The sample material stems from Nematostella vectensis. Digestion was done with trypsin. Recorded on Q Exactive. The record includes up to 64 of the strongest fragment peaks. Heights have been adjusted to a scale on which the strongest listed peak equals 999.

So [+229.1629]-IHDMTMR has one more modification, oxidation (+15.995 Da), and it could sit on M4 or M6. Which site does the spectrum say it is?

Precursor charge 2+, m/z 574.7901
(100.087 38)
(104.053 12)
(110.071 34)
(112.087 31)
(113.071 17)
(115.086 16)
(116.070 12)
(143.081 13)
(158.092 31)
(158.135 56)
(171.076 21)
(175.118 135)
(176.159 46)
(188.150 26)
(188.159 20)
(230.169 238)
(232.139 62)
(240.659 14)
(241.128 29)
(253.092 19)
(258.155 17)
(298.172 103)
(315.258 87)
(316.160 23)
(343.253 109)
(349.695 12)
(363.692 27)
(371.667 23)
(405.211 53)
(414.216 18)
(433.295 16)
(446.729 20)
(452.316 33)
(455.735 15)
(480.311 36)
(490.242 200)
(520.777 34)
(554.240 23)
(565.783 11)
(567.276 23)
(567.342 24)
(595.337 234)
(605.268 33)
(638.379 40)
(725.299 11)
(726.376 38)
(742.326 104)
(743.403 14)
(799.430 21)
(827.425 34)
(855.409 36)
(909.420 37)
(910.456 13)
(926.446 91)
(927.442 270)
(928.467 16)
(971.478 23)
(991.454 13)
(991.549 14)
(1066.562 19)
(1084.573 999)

M6 is the modified position, so the peptide reads [+229.1629]-IHDMTM[+15.9949]R. Localization to M6 is in line with b4++ at 363.692, b4 at 726.376 and b5 at 827.425; localization to M4 is not.

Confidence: 99%
Peak annotations:
mz,ion
175.12,y1
554.24,y4
343.25,b1
480.31,b2
595.34,b3
726.38,b4
363.69,b4++
827.43,b5
414.22,b5++
158.09,y1-NH3
258.16,y2-CH4SO
490.24,y4-CH4SO
605.27,y5-CH4SO
742.33,y6-CH4SO
405.21,b5-H2O++
910.46,b6-CH4SO
315.26,a1
452.32,a2
567.34,a3
799.43,a5
565.78,prec-H2O++
104.05,imm M
110.07,imm H
112.09,imm R-NH3
230.17,whole tag